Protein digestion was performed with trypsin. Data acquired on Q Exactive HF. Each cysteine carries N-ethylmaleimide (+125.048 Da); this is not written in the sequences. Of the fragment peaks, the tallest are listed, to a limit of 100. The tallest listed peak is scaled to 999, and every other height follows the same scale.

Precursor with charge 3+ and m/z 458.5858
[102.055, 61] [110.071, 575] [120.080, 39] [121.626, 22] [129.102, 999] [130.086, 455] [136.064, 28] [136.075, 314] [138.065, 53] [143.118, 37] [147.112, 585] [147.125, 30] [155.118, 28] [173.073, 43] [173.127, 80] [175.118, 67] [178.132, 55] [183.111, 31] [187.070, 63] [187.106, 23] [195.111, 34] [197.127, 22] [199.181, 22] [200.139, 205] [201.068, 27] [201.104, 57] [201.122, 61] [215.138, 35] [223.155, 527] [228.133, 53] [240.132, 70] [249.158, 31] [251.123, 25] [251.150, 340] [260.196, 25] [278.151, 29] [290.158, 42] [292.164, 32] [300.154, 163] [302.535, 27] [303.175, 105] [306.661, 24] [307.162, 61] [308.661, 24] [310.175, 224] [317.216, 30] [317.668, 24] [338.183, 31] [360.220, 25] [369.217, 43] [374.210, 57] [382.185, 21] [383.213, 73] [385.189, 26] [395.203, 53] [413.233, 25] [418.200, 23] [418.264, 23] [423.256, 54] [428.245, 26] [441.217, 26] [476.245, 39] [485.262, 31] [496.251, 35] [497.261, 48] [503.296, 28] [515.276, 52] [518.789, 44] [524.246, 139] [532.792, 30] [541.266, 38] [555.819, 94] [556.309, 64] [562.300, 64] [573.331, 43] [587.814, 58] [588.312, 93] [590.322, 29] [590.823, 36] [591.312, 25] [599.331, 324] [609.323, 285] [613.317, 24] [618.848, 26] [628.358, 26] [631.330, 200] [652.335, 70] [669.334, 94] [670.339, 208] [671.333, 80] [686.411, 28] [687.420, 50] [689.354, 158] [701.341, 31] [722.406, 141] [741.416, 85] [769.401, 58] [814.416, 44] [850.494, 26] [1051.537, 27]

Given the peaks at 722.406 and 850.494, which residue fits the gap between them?
Gap: 128.088 | Match: lysine (K) | Residue mass: 128.095

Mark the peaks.
147.11 -> y(1) +K | 310.18 -> y(2) +Y | 423.26 -> y(3) +L | 609.32 -> y(5) +GE | 722.41 -> y(6) +L | 850.49 -> y(7) +K | 518.79 -> y(9) 2+ +GE | 562.30 -> y(10) 2+ +S | 618.85 -> y(11) 2+ +I | 251.15 -> b(2) +HI | 338.18 -> b(3) +S | 395.20 -> b(4) +G | 524.25 -> b(5) +E | 652.34 -> b(6) +K | 383.21 -> b(7) 2+ +L | 476.25 -> b(9) 2+ +GE | 532.79 -> b(10) 2+ +L | 129.10 -> y(1)-H2O | 130.09 -> y(1)-NH3 | 292.16 -> y(2)-H2O | 591.31 -> y(5)-H2O | 317.67 -> b(6)-H2O 2+ | 374.21 -> b(7)-H2O 2+ | 223.16 -> a(2) | 496.25 -> a(5) | 173.13 -> internal IS-CO | 183.11 -> internal IS-H2O | 187.07 -> internal GE | 201.12 -> internal IS | 300.15 -> internal LGE | 102.06 -> imm E | 110.07 -> imm H | 136.08 -> imm Y

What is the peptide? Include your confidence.
HISGEKLGELYK 0.99

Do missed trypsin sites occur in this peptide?
1 skipped, after K6.